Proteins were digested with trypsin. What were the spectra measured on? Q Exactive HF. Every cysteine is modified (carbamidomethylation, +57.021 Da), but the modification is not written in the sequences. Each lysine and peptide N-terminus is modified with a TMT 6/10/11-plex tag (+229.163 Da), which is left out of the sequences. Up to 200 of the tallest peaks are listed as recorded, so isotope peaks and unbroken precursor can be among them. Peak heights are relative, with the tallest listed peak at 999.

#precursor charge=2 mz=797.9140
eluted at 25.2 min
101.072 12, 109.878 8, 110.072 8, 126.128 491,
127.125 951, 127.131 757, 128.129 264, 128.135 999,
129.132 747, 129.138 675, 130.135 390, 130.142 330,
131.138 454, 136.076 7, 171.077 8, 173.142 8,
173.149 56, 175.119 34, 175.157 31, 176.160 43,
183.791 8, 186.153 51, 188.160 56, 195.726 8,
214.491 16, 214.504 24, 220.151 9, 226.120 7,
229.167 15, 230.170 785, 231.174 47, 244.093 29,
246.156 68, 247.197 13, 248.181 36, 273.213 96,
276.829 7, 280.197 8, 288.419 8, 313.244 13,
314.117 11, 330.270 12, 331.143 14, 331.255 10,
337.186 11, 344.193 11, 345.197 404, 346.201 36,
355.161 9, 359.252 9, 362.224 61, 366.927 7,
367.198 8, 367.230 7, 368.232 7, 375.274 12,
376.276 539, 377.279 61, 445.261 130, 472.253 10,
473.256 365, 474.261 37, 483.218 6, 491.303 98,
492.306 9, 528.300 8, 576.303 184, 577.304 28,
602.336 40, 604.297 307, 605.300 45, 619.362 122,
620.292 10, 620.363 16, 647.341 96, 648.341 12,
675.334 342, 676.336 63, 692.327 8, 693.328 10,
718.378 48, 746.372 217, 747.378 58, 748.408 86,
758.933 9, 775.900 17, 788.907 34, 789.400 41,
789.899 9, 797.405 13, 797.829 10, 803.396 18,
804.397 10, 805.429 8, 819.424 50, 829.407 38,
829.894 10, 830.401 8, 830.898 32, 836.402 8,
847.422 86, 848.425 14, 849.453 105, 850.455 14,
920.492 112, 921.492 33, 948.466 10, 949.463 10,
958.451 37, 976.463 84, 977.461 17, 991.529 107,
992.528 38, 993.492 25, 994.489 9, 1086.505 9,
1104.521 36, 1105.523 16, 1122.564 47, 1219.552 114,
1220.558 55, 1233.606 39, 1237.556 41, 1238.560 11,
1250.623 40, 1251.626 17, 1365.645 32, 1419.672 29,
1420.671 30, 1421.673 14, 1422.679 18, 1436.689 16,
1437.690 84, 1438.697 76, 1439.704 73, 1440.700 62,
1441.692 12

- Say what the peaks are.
  y1 +K 376.276
y2 +D 491.303
y3 +Q 619.362
y4 +E 748.408
y5 +T 849.453
y6 +A 920.492
y7 +A 991.529
y8 +M 1122.564
y9 +Q 1250.623
b1 +D 345.197
b2 +Q 473.256
b3 +M 604.297
b4 +A 675.334
b5 +A 746.372
b6 +T 847.422
b7 +E 976.463
b8 +Q 1104.521
b9 +D 1219.552
y1-17 359.252
y3-17 602.336
y9-17 1233.606
b6-18 829.407
b7-18 958.451
b8-18 1086.505
a2 445.261
a3 576.303
a4 647.341
a5 718.378
a6 819.424
a7 948.466
precursor-18^2 788.907
precursor-17^2 789.400
int(QD) 244.093
int(QMA) 331.143
immonium Q 101.072
cleaved tag 230.170
tag reporter 126.128
tag reporter 127.125
tag reporter 127.131
tag reporter 128.129
tag reporter 128.135
tag reporter 129.132
tag reporter 129.138
tag reporter 130.135
tag reporter 130.142
tag reporter 131.138
cleaved tag isotope 231.174
b1 isotope 346.201
y1 isotope 377.279
b2 isotope 474.261
y2 isotope 492.306
a3 isotope 577.304
b3 isotope 605.300
y3 isotope 620.363
a4 isotope 648.341
b4 isotope 676.336
b5 isotope 747.378
precursor-17^2 isotope 789.899
b6 isotope 848.425
y5 isotope 850.455
y6 isotope 921.492
a7 isotope 949.463
b7 isotope 977.461
y7 isotope 992.528
b8 isotope 1105.523
b9 isotope 1220.558
y9 isotope 1251.626

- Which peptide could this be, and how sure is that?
  DQMAATEQDK - very high, 99%

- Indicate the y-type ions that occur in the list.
  y1, y2, y3, y4, y5, y6, y7, y8 and y9.

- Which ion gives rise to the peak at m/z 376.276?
  The ion y1 gives the peak at m/z 376.276; it corresponds to the last residue (K), charge 1+.

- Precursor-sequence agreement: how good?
  Expected m/z 797.9110; deviation +3.8 ppm.